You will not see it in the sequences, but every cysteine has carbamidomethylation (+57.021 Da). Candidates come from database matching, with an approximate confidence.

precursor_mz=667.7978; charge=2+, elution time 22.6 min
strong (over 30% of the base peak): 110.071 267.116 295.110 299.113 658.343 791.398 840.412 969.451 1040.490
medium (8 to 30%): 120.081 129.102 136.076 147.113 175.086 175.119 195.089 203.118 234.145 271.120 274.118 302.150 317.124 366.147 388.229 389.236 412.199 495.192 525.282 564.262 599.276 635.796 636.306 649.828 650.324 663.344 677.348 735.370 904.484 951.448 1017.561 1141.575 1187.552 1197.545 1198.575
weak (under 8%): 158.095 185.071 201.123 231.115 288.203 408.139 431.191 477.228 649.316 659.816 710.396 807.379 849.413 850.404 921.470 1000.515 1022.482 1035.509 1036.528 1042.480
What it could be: {"M(+15.99)FAEYLSNESK": 0.99}
Mods: oxidation on M1
Theoretical neutral mass: 1333.5860 Da
Error: -3.7 ppm
Measured neutral mass: 1333.581 Da
What each peak is:
120.081 → immonium F
129.102 → y1-18
136.076 → immonium Y
147.113 → y1
201.123 → int LS
231.115 → b2-64
234.145 → y2
267.116 → a2
274.118 → y5-17^2+
295.110 → b2
302.150 → b3-64
366.147 → b3
412.199 → y7-17^2+
431.191 → b4-64
477.228 → y4
495.192 → b4
564.262 → y5
635.796 → parent-64^2+
677.348 → y6
840.412 → y7
951.448 → y8-18
969.451 → y8
1022.482 → y9-18
1040.490 → y9
1187.552 → y10

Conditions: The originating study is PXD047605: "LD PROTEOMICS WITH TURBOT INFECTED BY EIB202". Sample from Scophthalmus maximus. Experimental condition: material: liver lipid droplets; time: 48 hours post-injection; treatment: PBS injection (control). Protein digestion was performed with trypsin. The spectra come from Q Exactive HF, and fragmentation was by HCD.